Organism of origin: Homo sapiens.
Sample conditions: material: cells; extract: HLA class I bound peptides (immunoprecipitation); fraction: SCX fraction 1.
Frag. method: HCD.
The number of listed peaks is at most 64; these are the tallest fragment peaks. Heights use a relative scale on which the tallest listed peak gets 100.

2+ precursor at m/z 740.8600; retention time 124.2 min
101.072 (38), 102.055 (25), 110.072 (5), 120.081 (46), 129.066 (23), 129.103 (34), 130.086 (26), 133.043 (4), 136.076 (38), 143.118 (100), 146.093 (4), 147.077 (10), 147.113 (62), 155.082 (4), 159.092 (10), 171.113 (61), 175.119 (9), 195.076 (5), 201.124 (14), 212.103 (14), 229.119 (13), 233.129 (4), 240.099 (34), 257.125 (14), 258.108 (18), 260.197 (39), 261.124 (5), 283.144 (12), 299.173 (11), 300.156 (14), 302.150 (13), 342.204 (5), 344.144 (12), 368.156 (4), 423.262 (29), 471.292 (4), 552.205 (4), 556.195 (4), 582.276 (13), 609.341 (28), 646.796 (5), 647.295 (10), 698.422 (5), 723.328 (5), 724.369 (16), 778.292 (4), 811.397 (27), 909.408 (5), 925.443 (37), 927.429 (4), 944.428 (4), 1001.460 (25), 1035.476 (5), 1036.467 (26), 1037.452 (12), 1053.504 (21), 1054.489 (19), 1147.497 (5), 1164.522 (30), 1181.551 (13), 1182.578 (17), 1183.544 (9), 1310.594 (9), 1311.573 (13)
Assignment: GLQ(deam)QQNSDWYLK 0.90; else GLQQQNSDWYLK at M+1 0.05
A deamidated peptide is hard to tell from a heavier isotope of the unmodified one.
Modifications: deamidation on Q3 | Cleavages seen: 10 of 11 | Taxon: Homo sapiens | Precursor neutral mass: 1479.705 Da | Order not fixed by the main ion series: G1-L2
Identified fragments, taking the likeliest candidate: 143.118 -> a2; 147.113 -> y1; 171.113 -> b2; 260.197 -> y2; 136.076 -> Y immonium; 101.072 -> Q immonium; 925.443 -> y7; 129.103 -> y1-18; 1164.522 -> y9-17; 423.262 -> y3; 609.341 -> y4; 811.397 -> y6; 130.086 -> y1-17; 1036.467 -> y8-17; 1053.504 -> y8; 258.108 -> int. Q(deam)Q; 724.369 -> y5; 300.156 -> b3; 257.125 -> int. QQ; 582.276 -> y9-18^2; 1181.551 -> y9; 159.092 -> W immonium; 647.295 -> y10-17^2; 1310.594 -> y10; 646.796 -> y10-18^2